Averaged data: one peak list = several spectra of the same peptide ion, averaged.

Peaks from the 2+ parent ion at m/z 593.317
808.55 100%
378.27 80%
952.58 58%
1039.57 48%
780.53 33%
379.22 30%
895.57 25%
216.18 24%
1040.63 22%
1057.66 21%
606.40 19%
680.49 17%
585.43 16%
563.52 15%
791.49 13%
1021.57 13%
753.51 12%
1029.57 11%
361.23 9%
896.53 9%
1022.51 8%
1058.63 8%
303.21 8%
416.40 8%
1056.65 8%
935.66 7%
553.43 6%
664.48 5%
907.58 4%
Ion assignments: y4 at 378.27; y6 +VE at 606.40; y7 +F at 753.51; y9 +YL at 1029.57; b6 at 808.55; b7 +S at 895.57; b8 +G at 952.58; b9 +S at 1039.57; y2-H2O at 216.18; y4-NH3 at 361.23; b2-NH3 at 303.21; b3-NH3 at 416.40; b4-NH3 at 563.52; b6-NH3 at 791.49; b8-NH3 at 935.66; b9-H2O at 1021.57; a6 at 780.53; b7 iso1 at 896.53; b9-H2O iso1 at 1022.51; b9 iso1 at 1040.63
Putative IDs:
1. RYLFVESGSK | secure, 99%
Molecular formula: C54H84N14O16
Calculated mass: 1184.6190 Da
Share of listed intensity explained: 82%

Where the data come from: Sampled organism(s): Zea mays. Frag. method: HCD. MS2 resolution: low (0.5 m/z tolerance).